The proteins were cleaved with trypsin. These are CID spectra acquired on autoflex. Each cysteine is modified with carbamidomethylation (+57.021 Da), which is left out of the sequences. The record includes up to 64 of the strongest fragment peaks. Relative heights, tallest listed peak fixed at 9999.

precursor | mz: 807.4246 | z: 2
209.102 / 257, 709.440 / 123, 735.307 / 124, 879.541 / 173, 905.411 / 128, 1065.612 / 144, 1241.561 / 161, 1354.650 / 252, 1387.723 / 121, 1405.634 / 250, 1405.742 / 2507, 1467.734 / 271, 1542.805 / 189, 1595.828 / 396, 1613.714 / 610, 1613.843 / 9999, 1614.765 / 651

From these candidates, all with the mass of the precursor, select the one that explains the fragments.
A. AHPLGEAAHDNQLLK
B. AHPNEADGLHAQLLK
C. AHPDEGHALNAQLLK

Choose B, AHPNEADGLHAQLLK.

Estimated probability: 0.99
Labelled peaks:
1613.843	parent
1405.742	y13
1467.734	b14
209.102	b2
1354.650	b13
1542.805	y14
879.541	y8
1241.561	b12
1065.612	y10
905.411	b9
735.307	b7
709.440	y6
1387.723	y13-H2O